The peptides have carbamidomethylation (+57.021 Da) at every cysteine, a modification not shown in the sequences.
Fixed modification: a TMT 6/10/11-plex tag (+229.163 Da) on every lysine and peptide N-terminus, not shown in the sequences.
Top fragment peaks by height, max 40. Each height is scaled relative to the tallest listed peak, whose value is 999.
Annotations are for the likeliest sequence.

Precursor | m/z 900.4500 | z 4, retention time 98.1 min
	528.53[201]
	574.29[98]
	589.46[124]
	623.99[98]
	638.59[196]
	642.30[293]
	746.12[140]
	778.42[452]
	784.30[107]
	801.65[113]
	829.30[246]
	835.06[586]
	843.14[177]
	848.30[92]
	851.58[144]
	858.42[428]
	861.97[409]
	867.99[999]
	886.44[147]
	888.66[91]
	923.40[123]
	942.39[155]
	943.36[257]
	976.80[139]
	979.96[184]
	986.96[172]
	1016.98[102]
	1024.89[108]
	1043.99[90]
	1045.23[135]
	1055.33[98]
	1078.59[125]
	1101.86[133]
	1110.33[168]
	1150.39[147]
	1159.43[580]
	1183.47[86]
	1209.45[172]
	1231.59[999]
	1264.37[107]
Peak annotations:
  574.29 y3
  638.59 y9++
  986.96 y15++
  1043.99 y16++
  1101.86 y17++
  1159.43 y18++
  942.39 b8
  858.42 b15++
  943.36 y23+++ or y14++
Candidate: ASLLTGGLLQVDDDSSLS(ph)EIDEDEGRPTK
Conf.: tentative, 50%
Lower-ranked matches: ASLLTGGLLQVDDDSS(ph)LSEIDEDEGRPTK - doubtful, 20%; ASLLTGGLLQVDDDS(ph)SLSEIDEDEGRPTK - doubtful, 15%; none of these - doubtful, 15%
Too few site-determining ions to place the modification firmly.
Protein match: Ankyrin repeat domain-containing protein 26 (ANKRD26, Q9UPS8)
Protein positions: 637-665
Neutral mass: 3597.771 Da

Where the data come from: Sample from Homo sapiens. Sample details: strain: HEK293T; material: cells; extract: phosphopeptide enrichment (Fe-NTA); fraction: 6. Digested with trypsin. Mass spectrometer Orbitrap Fusion Lumos, fragmentation CID. The fragment scans are low resolution (about ±0.5 m/z).